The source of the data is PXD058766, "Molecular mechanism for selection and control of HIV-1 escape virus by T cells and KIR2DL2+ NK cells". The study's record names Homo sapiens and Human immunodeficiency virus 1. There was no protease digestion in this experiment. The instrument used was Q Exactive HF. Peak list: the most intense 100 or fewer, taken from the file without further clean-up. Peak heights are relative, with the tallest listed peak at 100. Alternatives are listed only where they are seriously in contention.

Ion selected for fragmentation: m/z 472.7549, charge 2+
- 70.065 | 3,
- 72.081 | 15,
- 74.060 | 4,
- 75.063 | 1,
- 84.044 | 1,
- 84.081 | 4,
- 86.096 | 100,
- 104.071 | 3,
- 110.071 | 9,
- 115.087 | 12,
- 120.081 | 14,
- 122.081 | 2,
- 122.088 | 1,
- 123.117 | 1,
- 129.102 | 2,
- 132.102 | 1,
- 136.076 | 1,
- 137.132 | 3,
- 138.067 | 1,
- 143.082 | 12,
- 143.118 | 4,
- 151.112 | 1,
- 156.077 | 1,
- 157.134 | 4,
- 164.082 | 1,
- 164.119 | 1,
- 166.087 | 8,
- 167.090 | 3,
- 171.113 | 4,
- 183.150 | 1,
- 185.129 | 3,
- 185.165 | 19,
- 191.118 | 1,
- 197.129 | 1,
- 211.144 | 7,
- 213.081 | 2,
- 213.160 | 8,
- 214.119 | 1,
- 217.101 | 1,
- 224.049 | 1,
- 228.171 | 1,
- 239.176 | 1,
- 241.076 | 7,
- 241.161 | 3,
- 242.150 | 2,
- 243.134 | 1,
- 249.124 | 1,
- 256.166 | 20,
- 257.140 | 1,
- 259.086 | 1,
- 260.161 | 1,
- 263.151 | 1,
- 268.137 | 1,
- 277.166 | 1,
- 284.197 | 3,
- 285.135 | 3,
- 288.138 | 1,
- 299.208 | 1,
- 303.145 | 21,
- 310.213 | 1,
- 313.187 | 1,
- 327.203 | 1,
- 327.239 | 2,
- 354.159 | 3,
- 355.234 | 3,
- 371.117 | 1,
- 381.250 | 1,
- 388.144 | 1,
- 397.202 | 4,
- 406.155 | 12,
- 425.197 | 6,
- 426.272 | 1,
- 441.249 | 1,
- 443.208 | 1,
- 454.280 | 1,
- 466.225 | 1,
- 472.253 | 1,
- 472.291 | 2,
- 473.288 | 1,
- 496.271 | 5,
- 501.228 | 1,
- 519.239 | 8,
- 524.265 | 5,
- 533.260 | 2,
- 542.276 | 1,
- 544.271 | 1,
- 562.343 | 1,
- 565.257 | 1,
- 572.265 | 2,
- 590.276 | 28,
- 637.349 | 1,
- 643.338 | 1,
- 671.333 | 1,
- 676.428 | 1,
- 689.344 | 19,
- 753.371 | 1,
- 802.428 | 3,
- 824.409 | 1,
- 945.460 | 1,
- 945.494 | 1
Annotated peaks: 166.087 [y1 +F] | 303.145 [y2 +H] | 406.155 [y3 +C] | 519.239 [y4 +L] | 590.276 [y5 +A] | 689.344 [y6 +V] | 802.428 [y7 +I] | 143.082 [b2 +AA] | 256.166 [b3 +I] | 355.234 [b4 +V] | 426.272 [b5 +A] | 285.135 [y2-H2O] | 388.144 [y3-H2O] | 501.228 [y4-H2O] | 115.087 [a2] | 228.171 [a3] | 327.239 [a4] | 143.118 [internal VA-CO] | 157.134 [internal AI-CO] | 171.113 [internal VA] | 185.129 [internal AI] | 185.165 [internal IV-CO] | 213.081 [internal CH-CO] | 213.160 [internal IV] | 217.101 [internal LC] | 241.076 [internal CH] | 284.197 [internal AIV] | 288.138 [internal ALC] | 354.159 [internal LCH] | 425.197 [internal ALCH] | 72.081 [immonium V] | 86.096 [immonium L/I] | 110.071 [immonium H] | 120.081 [immonium F] | 167.090 [y1 iso1]
Putative peptide: AAIVALCHF
ID confidence: 99%
Mods: none; Calculated mass: 943.4950 Da; Precursor mass error: +0.3 ppm; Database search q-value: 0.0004; Measured neutral mass: 943.495 Da